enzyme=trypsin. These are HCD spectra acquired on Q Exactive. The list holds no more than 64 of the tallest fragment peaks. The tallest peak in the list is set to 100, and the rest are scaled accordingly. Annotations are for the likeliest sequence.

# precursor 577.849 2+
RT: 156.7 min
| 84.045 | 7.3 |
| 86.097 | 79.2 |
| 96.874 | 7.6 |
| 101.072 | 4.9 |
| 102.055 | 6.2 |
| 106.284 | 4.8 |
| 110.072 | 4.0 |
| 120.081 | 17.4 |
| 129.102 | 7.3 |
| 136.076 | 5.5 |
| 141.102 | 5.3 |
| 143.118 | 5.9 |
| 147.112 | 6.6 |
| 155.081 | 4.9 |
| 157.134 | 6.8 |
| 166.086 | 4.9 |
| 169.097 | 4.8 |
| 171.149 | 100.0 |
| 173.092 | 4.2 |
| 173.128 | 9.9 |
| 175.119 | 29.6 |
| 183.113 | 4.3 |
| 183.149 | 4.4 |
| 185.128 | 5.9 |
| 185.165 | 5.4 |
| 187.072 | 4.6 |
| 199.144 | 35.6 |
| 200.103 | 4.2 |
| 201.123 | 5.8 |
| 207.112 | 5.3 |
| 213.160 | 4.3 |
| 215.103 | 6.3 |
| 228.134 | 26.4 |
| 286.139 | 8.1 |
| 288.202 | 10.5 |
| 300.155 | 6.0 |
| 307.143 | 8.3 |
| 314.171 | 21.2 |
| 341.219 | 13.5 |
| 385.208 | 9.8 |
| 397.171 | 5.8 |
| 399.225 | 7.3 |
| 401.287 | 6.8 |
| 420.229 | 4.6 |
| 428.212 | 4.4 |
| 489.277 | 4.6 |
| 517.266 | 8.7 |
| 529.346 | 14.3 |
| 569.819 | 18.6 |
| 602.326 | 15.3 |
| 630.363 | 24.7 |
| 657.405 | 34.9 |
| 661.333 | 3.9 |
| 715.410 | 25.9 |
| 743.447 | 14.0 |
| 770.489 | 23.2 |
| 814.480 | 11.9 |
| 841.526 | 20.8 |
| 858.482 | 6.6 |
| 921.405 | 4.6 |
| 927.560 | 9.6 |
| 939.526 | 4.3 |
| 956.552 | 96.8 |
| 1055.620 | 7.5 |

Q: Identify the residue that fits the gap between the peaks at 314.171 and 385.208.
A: Gap of 71.037 observed, consistent with residue mass 71.037 for alanine (A).

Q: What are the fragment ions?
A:
ion	m/z
y1	175.119
y2	288.202
y3	401.287
y4	529.346
y5	657.405
y6	770.489
y7	841.526
y8	956.552
y9	1055.620
b2	199.144
b3	314.171
b4	385.208
y8-NH3	939.526
a2	171.149
int(AL-CO)	157.134
int(AL)	185.128
int(DA)	187.072
int(VD)	215.103
int(VDA)	286.139
int(DAL)	300.155
int(VDAL)	399.225
int(DALQ)	428.212
Imm-Q-NH3	84.045
Imm-L/I	86.097
Imm-Q	101.072

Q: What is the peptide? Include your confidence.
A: VVDALQQIIR, very strong

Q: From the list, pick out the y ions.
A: y1, y2, y3, y4, y5, y6, y7, y8 and y9.

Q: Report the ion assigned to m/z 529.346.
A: m/z 529.346 corresponds to y4, i.e. the last 4 residues (QIIR), charge 1+.